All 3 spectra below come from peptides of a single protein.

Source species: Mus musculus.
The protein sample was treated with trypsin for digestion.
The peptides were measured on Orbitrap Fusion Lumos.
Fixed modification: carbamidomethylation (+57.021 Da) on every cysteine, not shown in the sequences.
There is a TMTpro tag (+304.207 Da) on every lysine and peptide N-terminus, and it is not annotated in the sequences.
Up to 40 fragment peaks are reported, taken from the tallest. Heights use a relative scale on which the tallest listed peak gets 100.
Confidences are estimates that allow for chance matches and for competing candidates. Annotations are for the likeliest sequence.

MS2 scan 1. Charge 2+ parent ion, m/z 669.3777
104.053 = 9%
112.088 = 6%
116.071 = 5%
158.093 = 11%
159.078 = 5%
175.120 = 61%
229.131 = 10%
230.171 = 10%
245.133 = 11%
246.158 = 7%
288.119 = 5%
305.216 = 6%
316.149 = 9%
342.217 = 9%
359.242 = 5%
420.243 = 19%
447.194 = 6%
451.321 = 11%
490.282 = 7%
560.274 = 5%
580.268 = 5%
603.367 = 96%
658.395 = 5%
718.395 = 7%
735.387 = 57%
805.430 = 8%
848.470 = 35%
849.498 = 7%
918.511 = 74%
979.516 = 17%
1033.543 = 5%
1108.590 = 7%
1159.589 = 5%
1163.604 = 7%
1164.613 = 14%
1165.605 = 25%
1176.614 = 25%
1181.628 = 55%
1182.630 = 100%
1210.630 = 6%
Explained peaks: y1 +R 175.12, y2 +A 246.16, y3 +L 359.24, y4 +M 490.28, y5 +L 603.37, y6 +D 718.40, y7 +S 805.43, y8 +I 918.51, b1 +D 420.24, b4 +ISD 735.39, b5 +L 848.47, b6 +M 979.52, y1-NH3 158.09, y2-NH3 229.13, y3-NH3 342.22, internal LM 245.13, internal ISD 316.15, internal SDLM 447.19, imm. M 104.05, imm. R-NH3 112.09, whole tag 305.22
Proposed peptides:
  DISDLMLAR, near certain, 99%

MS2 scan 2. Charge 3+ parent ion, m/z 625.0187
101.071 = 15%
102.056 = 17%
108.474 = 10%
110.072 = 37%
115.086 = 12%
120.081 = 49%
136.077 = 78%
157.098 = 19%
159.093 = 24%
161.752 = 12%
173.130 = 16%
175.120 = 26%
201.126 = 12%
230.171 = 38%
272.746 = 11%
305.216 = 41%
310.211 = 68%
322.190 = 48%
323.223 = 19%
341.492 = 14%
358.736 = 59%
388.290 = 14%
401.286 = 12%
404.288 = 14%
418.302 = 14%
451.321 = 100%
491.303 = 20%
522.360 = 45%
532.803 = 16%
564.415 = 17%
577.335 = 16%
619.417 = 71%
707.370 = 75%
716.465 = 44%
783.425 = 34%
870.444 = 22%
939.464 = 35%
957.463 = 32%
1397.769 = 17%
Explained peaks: y1 +K 451.32, y2 +A 522.36, y3 +P 619.42, y3(2+) 310.21, y4 +P 716.47, y4(2+) 358.74, b1 +W 491.30, b3 +TD 707.37, b4 +Y 870.44, b5 +S 957.46, b5-H2O 939.46, imm. Y 136.08, imm. W 159.09, whole tag 305.22
Proposed peptides:
  WTDYSLSPPAK, near certain, 99%

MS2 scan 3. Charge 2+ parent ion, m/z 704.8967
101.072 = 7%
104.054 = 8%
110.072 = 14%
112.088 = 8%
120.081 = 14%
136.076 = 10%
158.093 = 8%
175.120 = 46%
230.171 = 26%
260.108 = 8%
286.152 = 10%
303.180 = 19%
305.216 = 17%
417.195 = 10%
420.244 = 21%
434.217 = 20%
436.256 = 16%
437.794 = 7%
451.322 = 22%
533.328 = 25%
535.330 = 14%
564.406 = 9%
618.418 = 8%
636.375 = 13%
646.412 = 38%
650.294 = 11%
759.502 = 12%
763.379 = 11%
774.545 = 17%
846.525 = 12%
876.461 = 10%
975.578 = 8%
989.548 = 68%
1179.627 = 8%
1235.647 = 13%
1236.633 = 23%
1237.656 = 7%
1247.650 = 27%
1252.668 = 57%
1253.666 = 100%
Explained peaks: y1 +R 175.12, y2 +Q 303.18, y3 +M 434.22, y5 +SE 650.29, y6 +I 763.38, y7 +I 876.46, y8 +L 989.55, b1 +D 420.24, b2 +L 533.33, b3 +I 646.41, b4 +I 759.50, b5 +S 846.53, b6 +E 975.58, y1-NH3 158.09, y2-NH3 286.15, y3-NH3 417.20, a3 618.42, internal MQ 260.11, imm. Q 101.07, imm. M 104.05, imm. R-NH3 112.09, whole tag 305.22
Proposed peptides:
  DLIISEMQR, near certain, 99%

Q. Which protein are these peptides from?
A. Rho guanine nucleotide exchange factor 11 (Arhgef11, Q68FM7).